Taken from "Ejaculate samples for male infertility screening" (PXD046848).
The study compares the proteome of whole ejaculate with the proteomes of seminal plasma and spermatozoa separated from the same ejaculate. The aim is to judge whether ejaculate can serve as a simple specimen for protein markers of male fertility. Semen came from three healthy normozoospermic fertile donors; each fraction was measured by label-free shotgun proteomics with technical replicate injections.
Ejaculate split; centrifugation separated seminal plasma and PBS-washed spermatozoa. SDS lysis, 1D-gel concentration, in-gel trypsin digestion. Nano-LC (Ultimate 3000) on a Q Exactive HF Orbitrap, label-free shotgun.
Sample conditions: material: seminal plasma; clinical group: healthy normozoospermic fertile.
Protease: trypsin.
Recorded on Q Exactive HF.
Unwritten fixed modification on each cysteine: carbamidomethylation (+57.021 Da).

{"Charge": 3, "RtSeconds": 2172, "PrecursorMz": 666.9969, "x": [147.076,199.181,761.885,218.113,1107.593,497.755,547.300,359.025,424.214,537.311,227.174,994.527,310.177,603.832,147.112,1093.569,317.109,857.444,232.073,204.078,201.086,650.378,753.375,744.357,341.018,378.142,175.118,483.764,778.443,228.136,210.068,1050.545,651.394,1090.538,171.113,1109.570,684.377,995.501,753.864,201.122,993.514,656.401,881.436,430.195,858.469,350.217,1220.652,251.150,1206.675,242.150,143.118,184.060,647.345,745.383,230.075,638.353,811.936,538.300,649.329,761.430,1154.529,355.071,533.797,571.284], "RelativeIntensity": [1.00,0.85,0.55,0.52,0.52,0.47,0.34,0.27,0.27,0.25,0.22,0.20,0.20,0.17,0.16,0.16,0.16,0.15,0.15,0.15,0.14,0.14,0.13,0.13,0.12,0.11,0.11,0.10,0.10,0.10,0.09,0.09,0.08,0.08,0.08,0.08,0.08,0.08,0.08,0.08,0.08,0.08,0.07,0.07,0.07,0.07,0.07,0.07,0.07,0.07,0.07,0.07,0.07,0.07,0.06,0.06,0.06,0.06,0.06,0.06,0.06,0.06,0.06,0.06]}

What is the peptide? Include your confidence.
KLQCVDLHVISNDVCAQ
ID confidence: 99%

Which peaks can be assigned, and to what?
m/z 147.076: y1+
m/z 761.885: b13++
m/z 218.113: y2+
m/z 497.755: b8++
m/z 547.300: b9++
m/z 994.527: b8+
m/z 603.832: b10++
m/z 1093.569: b9+
m/z 317.109: internal SND
m/z 857.444: b7+
m/z 232.073: internal CA
m/z 204.078: internal CA-CO
m/z 201.086: y2-NH3+
m/z 753.375: b13-NH3++
m/z 744.357: b6+
m/z 378.142: y3+
m/z 201.122: internal IS
m/z 350.217: internal LHV
m/z 251.150: internal LH
m/z 1206.675: b10+
m/z 242.150: internal LQ
m/z 647.345: b11++
m/z 230.075: internal ND
m/z 638.353: b11-H2O++
m/z 538.300: b9-H2O++

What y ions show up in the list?
y1, y2 and y3.

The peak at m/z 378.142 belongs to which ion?
The peak at m/z 378.142 is assigned to y3+, which represents the last 3 residues (CAQ), charge 1+.